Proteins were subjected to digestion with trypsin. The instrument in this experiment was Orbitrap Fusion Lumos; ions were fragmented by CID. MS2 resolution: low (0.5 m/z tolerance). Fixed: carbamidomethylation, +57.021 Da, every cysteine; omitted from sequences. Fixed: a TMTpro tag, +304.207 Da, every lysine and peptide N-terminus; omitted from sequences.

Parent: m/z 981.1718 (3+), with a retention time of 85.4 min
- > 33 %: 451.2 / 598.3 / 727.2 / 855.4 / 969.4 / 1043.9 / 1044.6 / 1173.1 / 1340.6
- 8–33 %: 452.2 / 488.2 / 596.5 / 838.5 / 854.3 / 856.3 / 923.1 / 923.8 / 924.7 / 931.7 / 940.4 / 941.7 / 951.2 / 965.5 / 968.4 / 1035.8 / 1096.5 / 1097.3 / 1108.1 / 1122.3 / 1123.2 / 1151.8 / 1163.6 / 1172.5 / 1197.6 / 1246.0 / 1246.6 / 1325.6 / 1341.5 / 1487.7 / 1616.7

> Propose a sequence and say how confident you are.
AGGANSNVFSMFEQTQIQEFK
Estimated confidence: 99%

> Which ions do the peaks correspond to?
- 451.2: y_1+
- 452.2: y_1+ isotope
- 488.2: b_8++
- 598.3: y_2+
- 727.2: y_3+
- 855.4: y_4+
- 856.3: y_4+ isotope
- 923.8: b_15++
- 968.4: y_5+
- 1043.9: b_17++
- 1096.5: y_6+
- 1108.1: b_18++
- 1163.6: b_19-H2O++
- 1172.5: b_19++
- 1197.6: y_7+
- 1246.0: b_20++ or y_19-H2O++
- 1325.6: y_8+
- 1340.6: b_11+
- 1341.5: b_11+ isotope
- 1487.7: b_12+
- 1616.7: b_13+

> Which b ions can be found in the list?
b8, b11, b12, b13, b15, b17, b18 and b19.